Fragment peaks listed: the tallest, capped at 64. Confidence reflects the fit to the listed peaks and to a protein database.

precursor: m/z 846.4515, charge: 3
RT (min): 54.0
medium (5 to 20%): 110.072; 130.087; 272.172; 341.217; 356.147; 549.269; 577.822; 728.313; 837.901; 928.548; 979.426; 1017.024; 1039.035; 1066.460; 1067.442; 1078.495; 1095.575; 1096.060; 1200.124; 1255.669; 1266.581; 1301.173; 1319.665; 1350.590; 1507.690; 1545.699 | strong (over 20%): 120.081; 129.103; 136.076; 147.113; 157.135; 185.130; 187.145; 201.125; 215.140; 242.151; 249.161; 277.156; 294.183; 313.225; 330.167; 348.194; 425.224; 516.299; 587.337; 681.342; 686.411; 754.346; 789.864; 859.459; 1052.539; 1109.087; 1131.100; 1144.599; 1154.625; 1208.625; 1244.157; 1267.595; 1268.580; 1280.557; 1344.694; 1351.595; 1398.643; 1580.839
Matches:
1. YLALMDIHPDITPEELVAMLPR, firm
Chemical formula: C115H185N27O33S2; Precursor mass error: +10.1 ppm; Bond coverage: 12 of 21; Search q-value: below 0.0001; Organism: Nitratidesulfovibrio vulgaris; Order taken from the database: Y1-L2, M5-I7, P9-I11, P13-E14, E15-L16, M19-L20, P21-R22
Fragment annotation:
| m/z | ion |
|---|---|
| 249.161 | a2 |
| 136.076 | Imm-Y |
| 1131.100 | y20++ |
| 277.156 | b2 |
| 330.167 | int DIT |
| 1580.839 | y14 |
| 587.337 | y5 |
| 1154.625 | y10 |
| 686.411 | y6 |
| 348.194 | b3 |
| 859.459 | y15++ |
| 516.299 | y4 |
| 1095.575 | y19++ |
| 928.548 | y8 |
| 110.072 | Imm-H |
| 1039.035 | y18++ |
| 577.822 | y10++ |
| 356.147 | int PEE |
| 1255.669 | y11 |
| 272.172 | y2 |

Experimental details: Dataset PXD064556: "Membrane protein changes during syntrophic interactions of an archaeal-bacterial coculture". The study covers Nitratidesulfovibrio vulgaris str. Hildenborough and Methanococcus maripaludis S2. Proteins were proteolysed with trypsin. Precursors were fragmented using HCD; instrument: Orbitrap Exploris 480.